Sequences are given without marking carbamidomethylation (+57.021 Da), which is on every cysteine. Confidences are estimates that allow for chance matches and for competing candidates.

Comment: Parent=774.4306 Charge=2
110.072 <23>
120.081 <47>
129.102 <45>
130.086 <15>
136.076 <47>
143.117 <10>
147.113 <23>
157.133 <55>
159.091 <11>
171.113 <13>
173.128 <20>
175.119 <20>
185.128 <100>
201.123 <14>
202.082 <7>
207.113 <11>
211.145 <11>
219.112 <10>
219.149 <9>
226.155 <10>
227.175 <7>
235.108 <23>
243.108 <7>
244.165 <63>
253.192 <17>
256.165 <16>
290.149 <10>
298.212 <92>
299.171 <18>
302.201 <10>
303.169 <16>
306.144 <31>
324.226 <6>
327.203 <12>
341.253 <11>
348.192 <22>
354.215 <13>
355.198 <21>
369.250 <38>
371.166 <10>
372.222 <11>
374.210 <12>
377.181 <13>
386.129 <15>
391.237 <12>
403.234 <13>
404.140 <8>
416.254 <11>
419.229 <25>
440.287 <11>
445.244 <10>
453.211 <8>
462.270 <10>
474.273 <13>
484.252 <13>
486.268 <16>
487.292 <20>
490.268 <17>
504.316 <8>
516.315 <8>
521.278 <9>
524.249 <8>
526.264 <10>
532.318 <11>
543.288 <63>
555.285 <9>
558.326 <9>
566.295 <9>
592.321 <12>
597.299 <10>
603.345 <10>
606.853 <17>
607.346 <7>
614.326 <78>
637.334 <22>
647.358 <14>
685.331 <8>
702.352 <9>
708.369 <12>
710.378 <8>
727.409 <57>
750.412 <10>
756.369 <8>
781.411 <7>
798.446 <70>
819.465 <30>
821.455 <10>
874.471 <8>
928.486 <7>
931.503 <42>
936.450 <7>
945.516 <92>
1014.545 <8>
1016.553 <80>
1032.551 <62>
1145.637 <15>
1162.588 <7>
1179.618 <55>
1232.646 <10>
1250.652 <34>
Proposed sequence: ALLAYAFALAGNQPK
Confidence: confident
PTMs: none | Calculated mass: 1546.8508 Da | Share of listed intensity explained: 66% | Bonds covered: 13 of 14 | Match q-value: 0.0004 | Observed mass: 1546.847 Da | Order not fixed by the main ion series: A1-L2
Ion assignments: 120.081 Imm-F | 129.102 y1-H2O | 130.086 y1-NH3 | 136.076 Imm-Y | 147.113 y1 | 157.133 a2 | 185.128 b2 | 207.113 internal-AY-CO | 219.112 internal-AF | 226.155 y2-H2O | 227.175 internal-LL | 235.108 internal-AY | 243.108 internal-NQ | 244.165 y2 | 256.165 internal-ALA | 290.149 internal-AFA | 298.212 b3 | 306.144 internal-AYA | 341.253 a4 | 348.192 internal-LAY | 354.215 y3-H2O | 355.198 y3-NH3 | 369.250 b4 | 371.166 internal-AGNQ | 372.222 y3 | 403.234 internal-AFAL | 419.229 internal-LAYA | 453.211 internal-AYAF | 486.268 y4 | 504.316 a5 | 526.264 y5-NH3 | 532.318 b5 | 543.288 y5 | 597.299 y6-NH3 | 603.345 b6 | 614.326 y6 | 710.378 y7-NH3 | 727.409 y7 | 750.412 b7 | 798.446 y8 | 821.455 b8 | 928.486 y9-NH3 | 945.516 y9 | 1016.553 y10 | 1162.588 y11-NH3 | 1179.618 y11 | 1250.652 y12

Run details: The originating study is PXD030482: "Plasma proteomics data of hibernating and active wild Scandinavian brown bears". Biological source: Ursus arctos arctos. The enzyme used for digestion was trypsin. The peptide ions were fragmented by HCD; the mass spectrometer was Q Exactive HF.